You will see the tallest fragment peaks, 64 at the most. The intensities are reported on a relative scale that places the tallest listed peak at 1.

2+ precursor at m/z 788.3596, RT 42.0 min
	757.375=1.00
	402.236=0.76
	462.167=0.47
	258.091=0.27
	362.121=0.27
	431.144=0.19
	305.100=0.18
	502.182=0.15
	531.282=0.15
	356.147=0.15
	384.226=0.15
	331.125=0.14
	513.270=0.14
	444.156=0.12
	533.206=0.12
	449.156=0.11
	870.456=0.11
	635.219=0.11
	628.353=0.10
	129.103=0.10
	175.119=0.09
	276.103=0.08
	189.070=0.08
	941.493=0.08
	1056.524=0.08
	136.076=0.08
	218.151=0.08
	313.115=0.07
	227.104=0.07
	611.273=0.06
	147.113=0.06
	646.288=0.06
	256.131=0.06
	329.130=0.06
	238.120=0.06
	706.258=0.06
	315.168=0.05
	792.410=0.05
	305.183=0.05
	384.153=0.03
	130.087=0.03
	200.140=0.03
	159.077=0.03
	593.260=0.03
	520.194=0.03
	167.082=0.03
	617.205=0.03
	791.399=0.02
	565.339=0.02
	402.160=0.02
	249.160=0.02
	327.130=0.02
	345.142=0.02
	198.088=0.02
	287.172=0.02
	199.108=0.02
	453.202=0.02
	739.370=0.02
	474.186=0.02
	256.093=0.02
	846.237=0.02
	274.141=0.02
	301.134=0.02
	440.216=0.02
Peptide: (ac)-MMGSADALPEEPSAK (prob. 0.99)
Mods: acetylation on the N-terminus
Theoretical neutral mass: 1574.6956 Da
Protein: Ubiquitin carboxyl-terminal hydrolase 14 (USP14, P54578)
Location: 71-85
Residues whose order the peaks leave open: M1-M2, P9-E10
Matched peaks:
m/z 757.375: y7
m/z 402.236: y4
m/z 258.091: MGS-H2O internal
m/z 362.121: b3
m/z 431.144: b4-H2O
m/z 305.100: b2
m/z 502.182: b5-H2O
m/z 531.282: y5
m/z 356.147: PEE internal
m/z 384.226: y4-H2O
m/z 331.125: GSAD internal
m/z 513.270: y5-H2O
m/z 449.156: b4
m/z 870.456: y8
m/z 635.219: b6
m/z 129.103: y1-H2O
m/z 276.103: MGS internal
m/z 189.070: MG internal
m/z 941.493: y9
m/z 1056.524: y10
m/z 218.151: y2
m/z 227.104: PE internal
m/z 611.273: PEEPSA internal
m/z 147.113: y1
m/z 256.131: PSA internal
m/z 238.120: PSA-H2O internal
m/z 706.258: b7
m/z 305.183: y3
m/z 130.087: y1-NH3
m/z 200.140: y2-H2O
m/z 159.077: SA internal
m/z 520.194: b5
m/z 617.205: b6-H2O
m/z 345.142: SADA internal
m/z 287.172: y3-H2O
m/z 199.108: PE-CO internal
m/z 453.202: PEEP internal
m/z 739.370: y7-H2O

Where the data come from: Source species: Homo sapiens. MS/MS fragmentation: HCD.